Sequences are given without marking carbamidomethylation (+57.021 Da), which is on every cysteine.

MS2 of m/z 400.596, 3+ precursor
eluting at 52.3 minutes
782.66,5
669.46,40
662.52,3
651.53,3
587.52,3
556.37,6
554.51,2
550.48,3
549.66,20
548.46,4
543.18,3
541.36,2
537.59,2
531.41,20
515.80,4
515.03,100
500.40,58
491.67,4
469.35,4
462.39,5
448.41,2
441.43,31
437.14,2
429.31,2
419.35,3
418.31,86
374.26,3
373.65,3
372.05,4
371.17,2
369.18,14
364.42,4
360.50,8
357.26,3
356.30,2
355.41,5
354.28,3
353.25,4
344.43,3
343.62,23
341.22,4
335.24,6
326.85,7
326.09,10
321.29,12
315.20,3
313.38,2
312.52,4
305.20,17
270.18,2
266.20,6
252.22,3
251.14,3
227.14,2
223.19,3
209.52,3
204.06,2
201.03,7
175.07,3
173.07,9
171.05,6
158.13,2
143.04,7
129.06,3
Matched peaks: {"y3+": 305.20, "y4+": 418.31, "y5+": 531.41, "y5++": 266.20, "y9++": 500.40, "y10++": 549.66, "b5+": 556.37, "b6+": 669.46, "b6++": 335.24, "b6-H2O++": 326.09, "a2+": 173.07, "y4+ isotope": 419.35}
Likeliest peptide: TVKLNLLITGK, 99%
PTMs: none | Share of listed intensity explained: 45% | Bonds covered: 6 of 10

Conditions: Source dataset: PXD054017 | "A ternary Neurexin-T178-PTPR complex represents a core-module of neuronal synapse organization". Species listed for the study: Mus musculus and Rattus norvegicus. Experimental condition: material: brain membrane fraction; treatment: affinity purification with anti-NRX1-3; method: Orbitrap Elite, CID top10. Digestion was done with trypsin. Precursor fragmentation: CID. MS2 resolution: low (0.5 m/z tolerance).